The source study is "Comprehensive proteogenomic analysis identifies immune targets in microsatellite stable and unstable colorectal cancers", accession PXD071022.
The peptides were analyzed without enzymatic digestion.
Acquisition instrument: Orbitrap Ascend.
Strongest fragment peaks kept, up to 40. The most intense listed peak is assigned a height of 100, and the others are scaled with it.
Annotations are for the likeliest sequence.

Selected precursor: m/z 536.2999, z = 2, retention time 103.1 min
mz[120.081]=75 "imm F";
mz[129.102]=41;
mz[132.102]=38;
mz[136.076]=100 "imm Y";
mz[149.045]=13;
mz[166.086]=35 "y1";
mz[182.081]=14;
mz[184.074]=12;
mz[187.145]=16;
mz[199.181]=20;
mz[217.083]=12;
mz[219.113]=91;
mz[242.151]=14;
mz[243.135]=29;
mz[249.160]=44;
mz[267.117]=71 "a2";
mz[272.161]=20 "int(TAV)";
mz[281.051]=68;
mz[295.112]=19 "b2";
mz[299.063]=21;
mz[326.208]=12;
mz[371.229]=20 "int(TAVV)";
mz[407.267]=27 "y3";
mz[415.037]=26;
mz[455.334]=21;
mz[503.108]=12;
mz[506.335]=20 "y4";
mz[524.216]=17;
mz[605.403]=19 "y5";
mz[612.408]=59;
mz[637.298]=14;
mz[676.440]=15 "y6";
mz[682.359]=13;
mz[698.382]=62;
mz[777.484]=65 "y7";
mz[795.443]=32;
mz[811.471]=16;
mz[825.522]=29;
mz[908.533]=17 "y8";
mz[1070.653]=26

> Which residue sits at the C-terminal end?
Phenylalanine, i.e. F.

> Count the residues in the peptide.
It contains 9 residues.

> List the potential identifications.
YMTAVVKLF (confidence 0.99)

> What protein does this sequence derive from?
Cytochrome b-245 light chain (CYBA, P13498), residues 72 to 80.

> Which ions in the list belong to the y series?
y1, y3, y4, y5, y6, y7 and y8.

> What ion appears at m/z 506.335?
m/z 506.335 represents y4, namely the last 4 residues (VKLF), charge 1+.